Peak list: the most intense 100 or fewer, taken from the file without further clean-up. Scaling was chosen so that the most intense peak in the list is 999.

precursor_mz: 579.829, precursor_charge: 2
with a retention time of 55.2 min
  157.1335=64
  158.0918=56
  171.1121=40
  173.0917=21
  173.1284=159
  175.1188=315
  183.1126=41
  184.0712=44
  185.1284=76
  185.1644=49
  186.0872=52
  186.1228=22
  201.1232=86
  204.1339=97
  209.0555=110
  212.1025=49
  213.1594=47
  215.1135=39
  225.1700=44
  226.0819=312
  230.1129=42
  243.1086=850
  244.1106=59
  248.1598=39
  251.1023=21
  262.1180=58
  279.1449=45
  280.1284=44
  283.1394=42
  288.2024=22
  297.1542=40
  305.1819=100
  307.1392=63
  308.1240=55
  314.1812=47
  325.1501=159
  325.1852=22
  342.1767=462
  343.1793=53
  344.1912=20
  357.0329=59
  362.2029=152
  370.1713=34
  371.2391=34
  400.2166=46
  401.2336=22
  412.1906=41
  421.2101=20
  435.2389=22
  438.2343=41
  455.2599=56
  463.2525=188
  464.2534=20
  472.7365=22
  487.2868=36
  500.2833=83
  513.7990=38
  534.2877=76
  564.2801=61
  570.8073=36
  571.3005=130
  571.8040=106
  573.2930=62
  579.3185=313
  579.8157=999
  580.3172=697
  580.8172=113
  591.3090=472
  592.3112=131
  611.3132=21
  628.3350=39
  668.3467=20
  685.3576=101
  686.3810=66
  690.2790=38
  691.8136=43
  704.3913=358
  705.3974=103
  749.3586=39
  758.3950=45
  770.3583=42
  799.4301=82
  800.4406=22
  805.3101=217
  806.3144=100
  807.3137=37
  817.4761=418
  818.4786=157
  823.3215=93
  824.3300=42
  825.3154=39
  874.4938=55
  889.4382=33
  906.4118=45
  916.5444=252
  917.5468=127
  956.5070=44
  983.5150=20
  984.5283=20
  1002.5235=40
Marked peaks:
- int. LG, 171.1121
- int. AT, 173.0917
- int. VL-CO, 185.1644
- y2-H2O, 186.1228
- y2, 204.1339
- int. GAT-H2O, 212.1025
- int. VL, 213.1594
- a2, 215.1135
- b2-NH3, 226.0819
- int. GAT, 230.1129
- b2, 243.1086
- b2 13C, 244.1106
- y3, 305.1819
- a3, 314.1812
- b3-NH3, 325.1501
- b3, 342.1767
- b3 13C, 343.1793
- y4-H2O, 344.1912
- y4, 362.2029
- b4-NH3, 438.2343
- b4, 455.2599
- y5, 463.2525
- y5 13C, 464.2534
- y11-H2O++, 513.7990
- y6, 534.2877
- y7-H2O, 573.2930
- y7, 591.3090
- y7 13C, 592.3112
- y8-H2O, 686.3810
- y8, 704.3913
- y8 13C, 705.3974
- y9, 817.4761
- y9 13C, 818.4786
- y10, 916.5444
- y10 13C, 917.5468
Peptide matches:
* NQVLLGATGTGK [99%]
Modifications: none | Formula: C49H87N15O17 | Calculated monoisotopic mass: 1157.6404 Da | Explained intensity: 48% | Cleavages seen: 9 of 11 | Protein: UvrABC system protein B (uvrB, Q5LVZ9) | Location: 61-72 | Taxon: Ruegeria pomeroyi | Stretches of unproven order: N1-Q2, G11-K12
Likely co-fragmented peptide: ESGRYDDYGQEM[+15.9949]LR/3 at m/z 578.92, with y1 175.1188, y2 288.2024, y3 435.2389, y4 564.2801, y6 749.3586, b7 823.3215

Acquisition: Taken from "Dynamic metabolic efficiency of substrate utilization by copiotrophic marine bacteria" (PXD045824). The study covers Alteromonas macleodii and Ruegeria pomeroyi DSS-3. Sample conditions: strain: DSS-3; material: cells; medium: acetate. Digestion enzyme: trypsin. Data were collected on Orbitrap Fusion.